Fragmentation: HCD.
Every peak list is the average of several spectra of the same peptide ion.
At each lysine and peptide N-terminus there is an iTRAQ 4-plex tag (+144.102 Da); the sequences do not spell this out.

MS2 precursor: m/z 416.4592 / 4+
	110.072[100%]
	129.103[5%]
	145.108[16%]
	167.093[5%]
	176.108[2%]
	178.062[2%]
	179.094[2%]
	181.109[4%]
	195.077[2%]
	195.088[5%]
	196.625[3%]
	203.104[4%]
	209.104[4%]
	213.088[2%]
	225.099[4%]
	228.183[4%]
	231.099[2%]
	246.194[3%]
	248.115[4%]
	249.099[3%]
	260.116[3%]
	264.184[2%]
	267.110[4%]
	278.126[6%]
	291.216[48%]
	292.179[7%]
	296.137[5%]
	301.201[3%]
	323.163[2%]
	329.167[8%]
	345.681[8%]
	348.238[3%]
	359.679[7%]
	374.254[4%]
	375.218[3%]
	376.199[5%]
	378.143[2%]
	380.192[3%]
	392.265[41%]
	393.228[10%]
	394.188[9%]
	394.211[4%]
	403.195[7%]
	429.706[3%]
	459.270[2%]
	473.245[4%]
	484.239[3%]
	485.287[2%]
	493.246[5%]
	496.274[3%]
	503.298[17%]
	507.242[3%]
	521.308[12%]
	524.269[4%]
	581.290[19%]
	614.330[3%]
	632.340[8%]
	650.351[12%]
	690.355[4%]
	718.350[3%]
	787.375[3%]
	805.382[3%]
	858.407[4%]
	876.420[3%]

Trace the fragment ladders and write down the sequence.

In neutral form, the 4+ precursor at m/z 416.4592 has a mass of 1661.808 Da.

From the C-terminus, the y series, with water plus one proton (19.018) as its origin:
y1 291.216: +272.198 = K(+144.10)
y2 392.265: +101.049 = T
y3 521.308: +129.043 = E
y4 650.351: +129.043 = E
Step from the final y ion to the whole peptide (MH+): 1012.46 = a gap, left open

Here is the b series, read from the N-terminus and starting from a proton (1.007):
b1 292.179: +291.172 = F with the terminal +144.10
b2 393.228: +101.049 = T
b3 524.269: +131.041 = M
b4 581.290: +57.021 = G
b5 718.350: +137.060 = H
b6 805.382: +87.032 = S
b7 876.420: +71.038 = A

Joining the ladders at b 876.420 and y 650.351: 137.05 = H

Matched peptide: FTMGHSAHEETK. Calculated mass: 1661.808 Da.

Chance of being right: 99%
Assignments: imm(H) (110.072) | tag ion (145.108) | internal GH-CO (167.093) | internal AH-CO (181.109) | internal GH (195.088) | internal ET-CO (203.104) | internal AH (209.104) | internal ET-H2O (213.088) | internal HS (225.099) | internal ET (231.099) | internal HE-H2O (249.099) | a1 (264.184) | internal HE (267.110) | internal HSA-H2O (278.126) | y1 (291.216) | b1 (292.179) | internal HSA (296.137) | b5++ (359.679) | y2-H2O (374.254) | b2-H2O (375.218) | y2 (392.265) | b2 (393.228) | b6-H2O++ (394.188) | y5++ (394.211) | b6++ (403.195) | b7-H2O++ (429.706) | y7++ (473.245) | a3 (496.274) | y3-H2O (503.298) | b8++ (507.242) | y3 (521.308) | b3 (524.269) | b4 (581.290) | y4-H2O (632.340) | y4 (650.351) | a5 (690.355) | b5 (718.350) | b6-H2O (787.375) | b6 (805.382) | b7-H2O (858.407) | b7 (876.420)